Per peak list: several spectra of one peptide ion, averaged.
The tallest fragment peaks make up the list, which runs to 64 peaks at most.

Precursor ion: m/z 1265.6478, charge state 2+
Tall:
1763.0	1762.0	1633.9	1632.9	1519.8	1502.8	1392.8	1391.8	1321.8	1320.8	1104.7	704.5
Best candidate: SGLNGIQVELQATDASEISLDEIK
Chance of being right: 90%
Competing matches: nothing close
Modified residues: none | Elemental formula: C107H180N28O42 | Explained intensity: 100%
Marked peaks: 704.5 -> y6, 1104.7 -> y10, 1320.8 -> y12, 1321.8 -> y12 iso1, 1391.8 -> y13, 1392.8 -> y13 iso1, 1502.8 -> y14-NH3, 1519.8 -> y14, 1632.9 -> y15, 1633.9 -> y15 iso1, 1762.0 -> y16, 1763.0 -> y16 iso1

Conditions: The sample comes from Zea mays. Frag. method: HCD. Expect fragment mass errors of up to 0.5 m/z.